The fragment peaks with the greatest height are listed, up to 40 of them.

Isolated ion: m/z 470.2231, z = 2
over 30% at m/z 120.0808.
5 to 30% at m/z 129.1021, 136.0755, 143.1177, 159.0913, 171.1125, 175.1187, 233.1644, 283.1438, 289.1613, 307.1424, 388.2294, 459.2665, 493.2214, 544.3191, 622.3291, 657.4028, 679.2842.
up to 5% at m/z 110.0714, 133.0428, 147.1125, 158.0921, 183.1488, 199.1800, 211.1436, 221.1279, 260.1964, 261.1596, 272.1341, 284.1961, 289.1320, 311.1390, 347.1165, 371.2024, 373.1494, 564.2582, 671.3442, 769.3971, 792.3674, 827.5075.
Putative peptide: FLDAWC[Carbamidomethyl]K, 0.99
Mods: carbamidomethylation on C6; Precursor mass error: -0.4 ppm; Residues whose order the peaks leave open: none
Fragment ions:
- immonium F, 120.0808
- y1-H2O, 129.1021
- immonium C(cam), 133.0428
- y1, 147.1125
- immonium W, 159.0913
- a2, 233.1644
- b2, 261.1596
- y2-H2O, 289.1320
- y2, 307.1424
- int WC[Carbamidomethyl], 347.1165
- int DAW, 373.1494
- y3, 493.2214
- y4, 564.2582
- y5, 679.2842
- y6, 792.3674

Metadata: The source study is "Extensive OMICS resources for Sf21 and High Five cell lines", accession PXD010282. Organisms in this study: Spodoptera frugiperda and Trichoplusia ni. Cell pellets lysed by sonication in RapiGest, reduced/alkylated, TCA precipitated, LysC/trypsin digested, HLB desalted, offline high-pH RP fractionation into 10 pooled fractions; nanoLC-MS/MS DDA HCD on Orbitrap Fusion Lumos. The proteins were cleaved with trypsin. The software merged each recognised isotope cluster into one peak at charge 1.